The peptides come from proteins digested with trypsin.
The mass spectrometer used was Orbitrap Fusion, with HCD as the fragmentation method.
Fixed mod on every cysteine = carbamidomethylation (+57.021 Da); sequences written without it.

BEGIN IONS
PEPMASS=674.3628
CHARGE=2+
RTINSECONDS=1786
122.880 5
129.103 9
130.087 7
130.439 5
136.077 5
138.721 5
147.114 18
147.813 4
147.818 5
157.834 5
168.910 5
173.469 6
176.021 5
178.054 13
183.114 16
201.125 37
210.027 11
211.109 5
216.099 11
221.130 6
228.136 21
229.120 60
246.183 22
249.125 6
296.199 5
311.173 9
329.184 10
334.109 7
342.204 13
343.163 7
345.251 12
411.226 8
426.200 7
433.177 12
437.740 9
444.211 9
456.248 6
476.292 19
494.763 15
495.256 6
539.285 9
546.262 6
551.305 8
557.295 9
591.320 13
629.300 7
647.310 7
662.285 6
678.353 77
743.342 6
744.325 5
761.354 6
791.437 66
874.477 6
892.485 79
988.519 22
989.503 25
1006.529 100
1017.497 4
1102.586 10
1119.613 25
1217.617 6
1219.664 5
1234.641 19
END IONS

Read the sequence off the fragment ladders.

Converting the precursor at m/z 674.3628 (2+) to neutral mass gives 1346.711 Da.

In the y series, reading runs from the C-terminus and begins at water plus a proton (19.018):
y1 147.114: +128.096 = K
y2 246.183: +99.069 = V
y3 345.251: +99.068 = V
y4 476.292: +131.041 = M
y5 591.320: +115.028 = D
y6 678.353: +87.033 = S
y7 791.437: +113.084 = L/I
y8 892.485: +101.048 = T
y9 1006.529: +114.044 = N
y10 1119.613: +113.084 = L/I
y11 1234.641: +115.028 = D
MH+ minus the last y ion: 113.08 = L/I

The b series is read from the N-terminus and starts from a proton (1.007):
b2 229.120: +228.113 = a gap that fits D + L/I, or E + V, or M + P (order open)
b3 342.204: +113.084 = L/I
b4 456.248: +114.044 = N
b5 557.295: +101.047 = T

LDINTLSDMVVK, calculated mass 1346.712 Da, is the peptide that was matched. Caveat: nothing in these steps tells L from I.

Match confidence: 0.99
Annotation: y1 +K (147.11) | y2 +V (246.18) | y3 +V (345.25) | y4 +M (476.29) | y5 +D (591.32) | y6 +S (678.35) | y7 +L (791.44) | y8 +T (892.49) | y9 +N (1006.53) | y10 +I (1119.61) | y11 +D (1234.64) | b2 +LD (229.12) | b3 +I (342.20) | b4 +N (456.25) | b5 +T (557.30) | y1-H2O (129.10) | y1-NH3 (130.09) | y8-H2O (874.48) | y8-H2O++ (437.74) | y9-H2O (988.52) | y9-NH3 (989.50) | y9-H2O++ (494.76) | y9-NH3++ (495.26) | y10-NH3 (1102.59) | y10-H2O++ (551.31) | y11-NH3 (1217.62) | b2-H2O (211.11) | b5-H2O (539.29) | a2 (201.13) | internal NT (216.10) | internal IN (228.14) | internal INT-H2O (311.17) | internal INT (329.18) | internal SDM (334.11) | internal DIN (343.16) | internal SDMV (433.18) | internal DINT (444.21)